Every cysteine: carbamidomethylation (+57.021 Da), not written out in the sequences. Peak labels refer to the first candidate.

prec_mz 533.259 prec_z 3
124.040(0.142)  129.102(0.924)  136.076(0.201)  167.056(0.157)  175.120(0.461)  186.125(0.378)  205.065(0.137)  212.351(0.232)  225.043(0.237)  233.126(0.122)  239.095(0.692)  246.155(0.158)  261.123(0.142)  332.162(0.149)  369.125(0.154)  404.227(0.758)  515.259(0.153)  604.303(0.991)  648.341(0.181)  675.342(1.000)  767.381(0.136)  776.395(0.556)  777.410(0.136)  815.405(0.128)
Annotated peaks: y1 +R (175.12), y2 +A (246.16), y4 +SA (404.23), y6 +AE (604.30), y7 +A (675.34), b6 (648.34), b8 +AG (776.40), y5-H2O (515.26), y9-CH4SO (815.41), internal GM(+15.99) (205.07), internal PY (261.12), internal PYA (332.16), imm(Y) (136.08)
Proposed sequence: KSTPYAAGM(+15.99)AAESAAR (probable, 90%)
Mods: oxidation on M9
Molecular formula: C66H108N20O24S
Monoisotopic mass: 1596.7566 Da
Share of listed intensity explained: 60%
Backbone bonds with an ion: 7 of 15
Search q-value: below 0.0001
Neutral mass: 1596.755 Da

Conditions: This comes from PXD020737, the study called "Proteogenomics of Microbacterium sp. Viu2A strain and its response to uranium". Organism(s): Microbacterium sp. The proteins had been digested by trypsin. The spectra were recorded on Q Exactive HF.